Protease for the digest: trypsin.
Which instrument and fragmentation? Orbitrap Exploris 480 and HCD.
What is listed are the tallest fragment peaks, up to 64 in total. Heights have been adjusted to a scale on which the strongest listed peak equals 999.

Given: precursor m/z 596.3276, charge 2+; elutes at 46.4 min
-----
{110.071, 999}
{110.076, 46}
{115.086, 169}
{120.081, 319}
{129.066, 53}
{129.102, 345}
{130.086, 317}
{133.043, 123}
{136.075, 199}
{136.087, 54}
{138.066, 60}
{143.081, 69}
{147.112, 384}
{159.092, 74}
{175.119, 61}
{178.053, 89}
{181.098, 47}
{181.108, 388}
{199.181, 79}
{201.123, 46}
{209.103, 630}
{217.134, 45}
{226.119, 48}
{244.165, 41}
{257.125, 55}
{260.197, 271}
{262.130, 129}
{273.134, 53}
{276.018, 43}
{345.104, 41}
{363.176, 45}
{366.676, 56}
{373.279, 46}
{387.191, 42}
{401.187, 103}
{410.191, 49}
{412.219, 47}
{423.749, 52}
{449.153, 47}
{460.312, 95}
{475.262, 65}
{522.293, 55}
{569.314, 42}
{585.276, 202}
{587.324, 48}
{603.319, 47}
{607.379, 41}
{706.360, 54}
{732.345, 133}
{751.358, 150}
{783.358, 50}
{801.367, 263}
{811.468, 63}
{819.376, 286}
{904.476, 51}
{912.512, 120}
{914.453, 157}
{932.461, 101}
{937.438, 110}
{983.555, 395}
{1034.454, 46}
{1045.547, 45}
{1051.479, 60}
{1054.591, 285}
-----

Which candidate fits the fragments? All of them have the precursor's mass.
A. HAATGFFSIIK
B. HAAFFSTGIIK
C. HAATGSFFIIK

A - HAATGFFSIIK. b and y ions matched: 17 for A, 11 for B and 12 for C.

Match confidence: 0.99
Fragment annotation: y1 at 147.112, y2 at 260.197, y3 at 373.279, y4 at 460.312, y5 at 607.379, y7 at 811.468, y8 at 912.512, y9 at 983.555, y10 at 1054.591, b2 at 209.103, b6 at 585.276, b7 at 732.345, b7 2+ at 366.676, b8 at 819.376, b8 2+ at 410.191, b9 at 932.461, b10 at 1045.547, y1-H2O at 129.102, y1-NH3 at 130.086, b3-H2O at 262.130, b4-H2O at 363.176, b8-H2O at 801.367, b8-H2O 2+ at 401.187, b9-H2O at 914.453, a2 at 181.108, p-H2O 2+ at 587.324, internal-SI at 201.123, imm. H at 110.071, imm. F at 120.081
Looks chimeric with: AANWNDDFIK (2+), giving b2 at 143.081, b3 at 257.125, y4 at 522.293, y6 at 751.358, y7 at 937.438, y8 at 1051.479